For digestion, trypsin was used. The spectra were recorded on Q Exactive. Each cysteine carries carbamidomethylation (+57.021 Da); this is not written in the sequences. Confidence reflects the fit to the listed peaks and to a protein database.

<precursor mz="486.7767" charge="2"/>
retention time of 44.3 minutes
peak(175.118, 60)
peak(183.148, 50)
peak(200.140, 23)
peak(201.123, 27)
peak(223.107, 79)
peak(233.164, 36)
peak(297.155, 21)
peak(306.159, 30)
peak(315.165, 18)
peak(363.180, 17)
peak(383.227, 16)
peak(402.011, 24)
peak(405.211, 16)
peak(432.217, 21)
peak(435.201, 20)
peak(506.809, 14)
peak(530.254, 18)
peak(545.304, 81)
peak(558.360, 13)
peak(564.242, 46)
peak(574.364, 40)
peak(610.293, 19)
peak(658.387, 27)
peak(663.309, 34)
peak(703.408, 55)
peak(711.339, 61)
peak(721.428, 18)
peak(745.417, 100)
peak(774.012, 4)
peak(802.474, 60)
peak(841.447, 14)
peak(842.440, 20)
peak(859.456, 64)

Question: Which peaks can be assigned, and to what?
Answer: [(175.118, "y1 +R"), (432.217, "y3 +QE"), (545.304, "y4 +L"), (658.387, "y5 +I"), (745.417, "y6 +S"), (859.456, "y7 +N"), (315.165, "b3 +INS"), (841.447, "y7-H2O"), (842.440, "y7-NH3"), (297.155, "b3-H2O"), (200.140, "a2")]

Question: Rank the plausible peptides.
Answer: INSILQER, probability 99%

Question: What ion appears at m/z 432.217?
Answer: m/z 432.217 = y3; the last 3 residues (QER), charge 1+.

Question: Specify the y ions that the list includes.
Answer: y1, y3, y4, y5, y6 and y7.